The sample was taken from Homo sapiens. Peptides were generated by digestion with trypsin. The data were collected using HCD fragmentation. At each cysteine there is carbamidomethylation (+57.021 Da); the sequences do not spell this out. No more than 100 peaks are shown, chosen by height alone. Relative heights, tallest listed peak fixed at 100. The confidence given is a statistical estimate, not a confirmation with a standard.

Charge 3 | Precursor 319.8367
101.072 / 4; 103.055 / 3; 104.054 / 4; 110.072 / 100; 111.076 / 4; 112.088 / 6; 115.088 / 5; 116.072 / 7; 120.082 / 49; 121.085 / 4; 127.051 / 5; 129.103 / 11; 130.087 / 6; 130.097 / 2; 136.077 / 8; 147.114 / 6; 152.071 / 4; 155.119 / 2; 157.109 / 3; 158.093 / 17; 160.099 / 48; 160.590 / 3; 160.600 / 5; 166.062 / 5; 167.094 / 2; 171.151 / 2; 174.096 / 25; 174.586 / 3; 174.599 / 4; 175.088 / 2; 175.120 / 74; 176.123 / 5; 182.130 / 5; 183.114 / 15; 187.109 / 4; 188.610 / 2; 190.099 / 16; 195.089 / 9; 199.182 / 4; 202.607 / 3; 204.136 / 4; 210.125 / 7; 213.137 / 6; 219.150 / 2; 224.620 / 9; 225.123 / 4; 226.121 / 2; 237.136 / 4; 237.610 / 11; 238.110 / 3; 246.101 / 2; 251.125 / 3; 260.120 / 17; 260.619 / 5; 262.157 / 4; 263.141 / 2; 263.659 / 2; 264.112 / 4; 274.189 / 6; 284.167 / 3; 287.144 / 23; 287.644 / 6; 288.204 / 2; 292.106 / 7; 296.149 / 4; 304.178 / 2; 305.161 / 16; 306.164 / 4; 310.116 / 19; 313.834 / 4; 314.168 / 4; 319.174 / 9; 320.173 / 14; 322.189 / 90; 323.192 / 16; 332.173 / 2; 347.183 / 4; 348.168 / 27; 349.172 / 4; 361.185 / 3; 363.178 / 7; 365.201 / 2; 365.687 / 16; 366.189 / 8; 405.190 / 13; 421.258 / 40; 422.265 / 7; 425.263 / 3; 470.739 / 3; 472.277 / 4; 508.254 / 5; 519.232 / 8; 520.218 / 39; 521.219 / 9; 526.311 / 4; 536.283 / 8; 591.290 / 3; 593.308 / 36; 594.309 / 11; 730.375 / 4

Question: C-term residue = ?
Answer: R, arginine.

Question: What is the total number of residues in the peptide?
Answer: Length: 8 residues.

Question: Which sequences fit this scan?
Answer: QVHGDVFR [0.99]

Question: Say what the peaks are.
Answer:
a1: 101.07
H immonium: 110.07
H immonium isotope: 111.08
R-17 immonium: 112.09
F immonium: 120.08
F immonium isotope: 121.09
y1-18: 157.11
y1-17: 158.09
int(HG-28): 167.09
b3-18^2: 174.10
b3-17^2: 174.59
b3-18^2 isotope: 174.60
y1: 175.12
y1 isotope: 176.12
int(HG): 195.09
b4-18^2: 202.61
b2-18: 210.13
int(VH): 237.14
b5-18^2: 260.12
y2-18: 304.18
y2-17: 305.16
y2-17 isotope: 306.16
int(HGD): 310.12
precursor-18^3: 313.83
precursor-18^3 isotope: 314.17
y2: 322.19
y2 isotope: 323.19
b3-18: 347.18
b3-17: 348.17
b3-17 isotope: 349.17
y6^2: 365.69
y6^2 isotope: 366.19
b4-17: 405.19
y3: 421.26
y3 isotope: 422.27
b5-18: 519.23
b5-17: 520.22
b5-17 isotope: 521.22
y4: 536.28
y5: 593.31
y5 isotope: 594.31

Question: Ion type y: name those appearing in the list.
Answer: y1, y2, y3, y4, y5 and y6.

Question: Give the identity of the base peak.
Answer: That's H immonium at m/z 110.072, in other words the immonium ion of histidine.

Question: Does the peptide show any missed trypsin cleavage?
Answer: Zero.

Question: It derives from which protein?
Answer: Transmembrane 9 superfamily member 3 (TM9SF3, Q9HD45), residues 276 to 283.